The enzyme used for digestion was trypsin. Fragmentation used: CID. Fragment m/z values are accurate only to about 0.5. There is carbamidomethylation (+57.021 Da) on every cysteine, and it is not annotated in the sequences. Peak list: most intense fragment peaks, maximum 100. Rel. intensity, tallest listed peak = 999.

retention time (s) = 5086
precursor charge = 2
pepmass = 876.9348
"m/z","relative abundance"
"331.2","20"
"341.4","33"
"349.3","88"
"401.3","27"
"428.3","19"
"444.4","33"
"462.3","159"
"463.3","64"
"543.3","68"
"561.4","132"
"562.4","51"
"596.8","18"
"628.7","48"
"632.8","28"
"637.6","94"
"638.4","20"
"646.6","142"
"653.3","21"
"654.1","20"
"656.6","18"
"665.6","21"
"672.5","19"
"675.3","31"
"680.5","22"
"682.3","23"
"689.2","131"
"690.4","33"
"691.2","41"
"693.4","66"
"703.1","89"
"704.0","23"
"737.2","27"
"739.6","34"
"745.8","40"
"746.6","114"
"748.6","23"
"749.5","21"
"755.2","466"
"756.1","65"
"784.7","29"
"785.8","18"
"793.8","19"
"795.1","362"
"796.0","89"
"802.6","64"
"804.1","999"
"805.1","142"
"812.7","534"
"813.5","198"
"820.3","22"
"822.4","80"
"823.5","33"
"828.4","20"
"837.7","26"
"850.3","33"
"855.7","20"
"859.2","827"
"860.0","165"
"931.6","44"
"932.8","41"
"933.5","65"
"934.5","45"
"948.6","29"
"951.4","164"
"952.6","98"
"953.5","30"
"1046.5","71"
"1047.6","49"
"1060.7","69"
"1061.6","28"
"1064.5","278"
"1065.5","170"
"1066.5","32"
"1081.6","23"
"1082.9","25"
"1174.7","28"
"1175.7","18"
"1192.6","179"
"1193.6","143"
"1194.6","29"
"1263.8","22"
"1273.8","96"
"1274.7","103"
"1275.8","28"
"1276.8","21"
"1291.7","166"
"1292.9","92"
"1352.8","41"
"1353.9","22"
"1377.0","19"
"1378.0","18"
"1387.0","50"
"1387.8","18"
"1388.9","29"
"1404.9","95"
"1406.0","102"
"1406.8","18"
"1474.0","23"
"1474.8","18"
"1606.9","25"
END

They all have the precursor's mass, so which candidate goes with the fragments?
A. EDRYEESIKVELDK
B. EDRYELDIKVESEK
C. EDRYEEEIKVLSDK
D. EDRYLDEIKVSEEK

EDRYEEEIKVLSDK (C). b and y ions matched in the spectrum: 11 for A, 9 for B, 24 for C and 7 for D.

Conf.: confident, 99%
Identified fragments:
y3-H2O 331.2
y3 349.3
b3 401.3
y4-H2O 444.4
y4 462.3
y4 isotope 463.3
y5-H2O 543.3
y5 561.4
y5 isotope 562.4
b10++ 646.6
y6-NH3 672.5
b5-H2O 675.3
b5 693.4
b11++ 703.1
y12++ 755.2
b13-H2O++ 795.1
y7 802.6
b13++ 804.1
y13++ 812.7
b6 822.4
b6 isotope 823.5
y8 931.6
b7-H2O 933.5
b7 951.4
b7 isotope 952.6
b8-H2O 1046.5
y9 1060.7
y9 isotope 1061.6
b8 1064.5
b8 isotope 1065.5
b9-H2O 1174.7
b9-H2O isotope 1175.7
b9 1192.6
b9 isotope 1193.6
b10-H2O 1273.8
b10-NH3 1274.7
b10-NH3 isotope 1275.8
b10 1291.7
b10 isotope 1292.9
y11 1352.8
y11 isotope 1353.9
b11 1404.9
b11 isotope 1406.0